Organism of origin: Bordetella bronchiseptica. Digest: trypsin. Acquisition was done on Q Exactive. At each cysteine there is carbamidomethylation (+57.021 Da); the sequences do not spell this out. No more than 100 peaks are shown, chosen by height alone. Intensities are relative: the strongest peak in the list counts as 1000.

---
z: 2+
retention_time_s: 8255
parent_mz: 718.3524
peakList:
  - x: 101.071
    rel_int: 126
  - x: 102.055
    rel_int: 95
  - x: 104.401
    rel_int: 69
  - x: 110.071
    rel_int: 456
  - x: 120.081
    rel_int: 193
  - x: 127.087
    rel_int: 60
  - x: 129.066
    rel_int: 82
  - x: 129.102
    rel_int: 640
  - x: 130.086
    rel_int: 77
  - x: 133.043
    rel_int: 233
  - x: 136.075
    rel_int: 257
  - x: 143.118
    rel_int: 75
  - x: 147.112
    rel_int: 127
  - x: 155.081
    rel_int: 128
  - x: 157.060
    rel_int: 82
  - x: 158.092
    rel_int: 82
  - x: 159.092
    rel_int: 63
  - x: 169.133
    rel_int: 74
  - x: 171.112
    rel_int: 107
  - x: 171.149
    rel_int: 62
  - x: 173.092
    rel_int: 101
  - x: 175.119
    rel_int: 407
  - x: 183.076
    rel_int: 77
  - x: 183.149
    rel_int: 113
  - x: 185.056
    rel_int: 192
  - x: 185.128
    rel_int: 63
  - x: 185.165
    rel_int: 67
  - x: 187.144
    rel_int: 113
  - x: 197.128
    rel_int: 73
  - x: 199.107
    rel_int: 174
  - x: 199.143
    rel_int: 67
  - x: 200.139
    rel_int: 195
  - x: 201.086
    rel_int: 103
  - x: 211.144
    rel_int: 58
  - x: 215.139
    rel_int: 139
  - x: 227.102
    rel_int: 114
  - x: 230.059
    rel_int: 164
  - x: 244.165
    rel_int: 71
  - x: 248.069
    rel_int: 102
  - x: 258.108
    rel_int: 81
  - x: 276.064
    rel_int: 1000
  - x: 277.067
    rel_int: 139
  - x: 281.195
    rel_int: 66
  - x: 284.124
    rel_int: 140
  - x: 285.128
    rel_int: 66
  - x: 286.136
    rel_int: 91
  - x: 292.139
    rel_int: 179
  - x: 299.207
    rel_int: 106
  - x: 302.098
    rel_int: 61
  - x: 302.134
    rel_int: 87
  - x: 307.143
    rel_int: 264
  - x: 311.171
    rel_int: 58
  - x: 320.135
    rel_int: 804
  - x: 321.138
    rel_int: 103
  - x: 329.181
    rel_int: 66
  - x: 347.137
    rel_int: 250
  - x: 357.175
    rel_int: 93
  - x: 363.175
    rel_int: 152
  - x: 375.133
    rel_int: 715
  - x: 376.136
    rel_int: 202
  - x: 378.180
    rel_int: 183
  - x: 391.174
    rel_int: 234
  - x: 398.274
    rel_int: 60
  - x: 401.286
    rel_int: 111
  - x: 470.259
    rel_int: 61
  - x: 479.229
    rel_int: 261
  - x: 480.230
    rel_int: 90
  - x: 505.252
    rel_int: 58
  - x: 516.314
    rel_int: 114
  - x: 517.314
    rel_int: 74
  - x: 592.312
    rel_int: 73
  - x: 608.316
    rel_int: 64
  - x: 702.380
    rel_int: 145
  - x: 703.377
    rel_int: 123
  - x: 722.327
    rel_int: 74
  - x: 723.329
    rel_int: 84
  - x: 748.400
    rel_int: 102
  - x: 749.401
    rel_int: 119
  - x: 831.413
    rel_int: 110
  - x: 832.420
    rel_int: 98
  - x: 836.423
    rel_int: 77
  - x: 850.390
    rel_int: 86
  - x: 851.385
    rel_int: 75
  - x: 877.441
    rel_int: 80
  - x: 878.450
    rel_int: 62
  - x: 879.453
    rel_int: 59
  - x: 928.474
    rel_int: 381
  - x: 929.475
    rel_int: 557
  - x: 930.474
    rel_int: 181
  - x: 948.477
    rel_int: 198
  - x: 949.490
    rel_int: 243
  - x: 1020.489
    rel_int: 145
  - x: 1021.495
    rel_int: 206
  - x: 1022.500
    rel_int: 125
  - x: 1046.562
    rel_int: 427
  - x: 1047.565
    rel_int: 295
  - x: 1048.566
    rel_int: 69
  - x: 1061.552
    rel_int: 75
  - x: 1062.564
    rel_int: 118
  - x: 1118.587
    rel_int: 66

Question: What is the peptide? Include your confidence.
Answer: CDVIAEGVITACK (99%)

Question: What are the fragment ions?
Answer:
ion	m/z
Imm-E	102.055
y1-H2O	129.102
y1-NH3	130.086
a1	133.043
y1	147.112
a2	248.069
int. AEG	258.108
b2	276.064
b2 13C	277.067
y2	307.143
a3	347.137
int. AEGV	357.175
b3	375.133
b3 13C	376.136
y3	378.180
y4	479.229
y4 13C	480.230
y5	592.312
y7	748.400
y8	877.441
y8 13C	878.450
y8 13C2	879.453
y9	948.477
y10	1061.552

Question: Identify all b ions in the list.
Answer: b2 and b3.

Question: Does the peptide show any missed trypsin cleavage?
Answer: Missed cleavages: none.

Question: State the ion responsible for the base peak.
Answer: The ion b2 accounts for m/z 276.064: the first 2 residues (CD), charge 1+.